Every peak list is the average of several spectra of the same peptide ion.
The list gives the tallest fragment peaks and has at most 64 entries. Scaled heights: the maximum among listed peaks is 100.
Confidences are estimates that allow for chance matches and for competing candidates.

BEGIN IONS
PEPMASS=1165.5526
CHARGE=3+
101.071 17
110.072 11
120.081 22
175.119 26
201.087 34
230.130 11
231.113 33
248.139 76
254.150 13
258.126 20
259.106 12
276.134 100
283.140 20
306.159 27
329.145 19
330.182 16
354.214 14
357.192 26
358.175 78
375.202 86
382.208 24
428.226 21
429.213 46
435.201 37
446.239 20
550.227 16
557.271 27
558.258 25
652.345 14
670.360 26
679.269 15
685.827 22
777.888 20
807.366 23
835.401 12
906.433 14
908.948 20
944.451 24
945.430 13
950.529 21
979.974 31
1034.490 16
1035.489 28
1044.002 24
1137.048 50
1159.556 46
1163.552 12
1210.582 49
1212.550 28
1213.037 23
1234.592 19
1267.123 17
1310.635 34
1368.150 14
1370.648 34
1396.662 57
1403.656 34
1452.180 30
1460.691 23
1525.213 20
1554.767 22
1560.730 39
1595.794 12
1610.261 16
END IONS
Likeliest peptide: QFVAEQGDSLFWQAAFDALHAQQVKEDEMR (99%)
Elemental formula: C155H228N42O49S
Share of listed intensity explained: 80%
Cleavages seen: 24 of 29
Taxon: Escherichia coli
Peak annotations:
a1: 101.071
immonium H: 110.072
immonium F: 120.081
y1: 175.119
int AE: 201.087
a2: 248.139
b2-H2O: 258.126
b2-NH3: 259.106
b2: 276.134
y2: 306.159
int AEQ: 329.145
b3-H2O: 357.192
b3-NH3: 358.175
b3: 375.202
b4-H2O: 428.226
b4-NH3: 429.213
y3: 435.201
b4: 446.239
y4: 550.227
b5-H2O: 557.271
b5-NH3: 558.258
y5: 679.269
y11^2: 685.827
y13^2: 777.888
y6: 807.366
y14^2: 835.401
y7: 906.433
y16^2: 944.451
y17^2: 979.974
y8: 1034.490
y18-NH3^2: 1035.489
y18^2: 1044.002
y19^2: 1137.048
precursor-H2O^3: 1159.556
y20^2: 1210.582
y21^2: 1267.123
y22^2: 1310.635
y23^2: 1368.150
y11: 1370.648
y24^2: 1396.662
y25-NH3^2: 1452.180
y25^2: 1460.691
y26^2: 1525.213
y13: 1554.767
y27^2: 1560.730
y28^2: 1610.261

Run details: Organism: Escherichia coli. The experiment used HCD for fragmentation.